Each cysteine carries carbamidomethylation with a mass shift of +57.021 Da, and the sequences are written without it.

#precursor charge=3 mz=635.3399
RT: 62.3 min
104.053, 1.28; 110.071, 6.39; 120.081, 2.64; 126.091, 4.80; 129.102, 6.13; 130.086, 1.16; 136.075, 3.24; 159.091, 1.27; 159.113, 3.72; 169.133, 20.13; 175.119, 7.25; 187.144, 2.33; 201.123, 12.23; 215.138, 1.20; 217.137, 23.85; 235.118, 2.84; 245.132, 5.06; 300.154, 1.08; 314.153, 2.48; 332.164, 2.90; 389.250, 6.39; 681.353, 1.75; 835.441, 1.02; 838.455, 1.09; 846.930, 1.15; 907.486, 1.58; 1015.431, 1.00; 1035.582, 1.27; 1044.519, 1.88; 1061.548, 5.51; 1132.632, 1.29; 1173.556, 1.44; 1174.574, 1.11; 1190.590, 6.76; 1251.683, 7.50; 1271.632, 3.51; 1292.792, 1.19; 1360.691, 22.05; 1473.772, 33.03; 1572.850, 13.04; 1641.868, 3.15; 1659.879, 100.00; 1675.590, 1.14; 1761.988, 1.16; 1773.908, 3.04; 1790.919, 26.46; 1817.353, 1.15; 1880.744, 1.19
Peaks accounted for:
ion	m/z
y1	175.12
y3	389.25
y9	1061.55
y10	1190.59
y11	1360.69
y12	1473.77
y13	1572.85
y14	1659.88
y15	1790.92
b2	245.13
b3	332.16
y9-NH3	1044.52
y10-NH3	1173.56
y14-H2O	1641.87
y15-NH3	1773.91
b3-H2O	314.15
a2	217.14
TL-CO internal	187.14
TL internal	215.14
K(ac)E internal	300.15
imm(M)	104.05
imm(K(ac)-NH3)	126.09
imm(W)	159.09
Interpretation: IMSVIK(ac)EWGTGRDTLR
Confidence in the match: 99%
Mass error: -0.4 ppm
Bonds covered: 9 of 15
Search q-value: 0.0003
Residues whose order the peaks leave open: W8-D13, T14-L15

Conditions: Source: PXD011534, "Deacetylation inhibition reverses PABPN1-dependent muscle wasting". organism=Mus musculus. The study asks how reduced PABPN1 levels cause muscle wasting by comparing proteome and acetylome of mouse muscles expressing shRNA against PABPN1 with control muscles. Acetylated peptides were enriched with anti-acetyl-lysine beads and analysed alongside total proteomes. Recorded for this sample: genotype: PABPN1 knockdown (shRNA); extract: acetyl-lysine peptide enrichment. The protease used was trypsin. Spectrometer: Q Exactive.